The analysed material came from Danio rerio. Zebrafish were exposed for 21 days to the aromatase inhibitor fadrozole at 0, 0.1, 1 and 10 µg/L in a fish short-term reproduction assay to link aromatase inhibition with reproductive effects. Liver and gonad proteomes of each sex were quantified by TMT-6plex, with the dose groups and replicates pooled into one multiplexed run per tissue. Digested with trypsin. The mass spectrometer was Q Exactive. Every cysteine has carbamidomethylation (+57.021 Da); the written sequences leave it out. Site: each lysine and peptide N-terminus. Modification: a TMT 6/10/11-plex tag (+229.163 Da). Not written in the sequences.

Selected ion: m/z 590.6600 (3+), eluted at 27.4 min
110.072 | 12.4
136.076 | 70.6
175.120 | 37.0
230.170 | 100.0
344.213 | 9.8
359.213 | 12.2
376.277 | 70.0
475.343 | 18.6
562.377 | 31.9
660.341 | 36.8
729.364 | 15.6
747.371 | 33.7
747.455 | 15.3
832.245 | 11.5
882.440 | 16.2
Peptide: ETAESYLGQSVK
ID confidence: confident
Molecular formula: C72[13C]8H130N16[15N]2O26 | Precursor mass error: -1.8 ppm | Matched intensity: 82% | Cleavages seen: 7 of 11 | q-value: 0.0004 | Source protein: Stress-70 protein, mitochondrial (hspa9, Q5XJ12) | Location: 179-190 | Organism: Danio rerio | Precursor neutral mass: 1768.958 Da
Fragment ions: cleaved tag 230.170, Imm-Y 136.076, y_1+ 376.277, b_4+ 660.341, b_5+ 747.371, y_3+ 562.377, y_2+ 475.343, b_5-H2O+ 729.364, y_5+ 747.455, b_1+ 359.213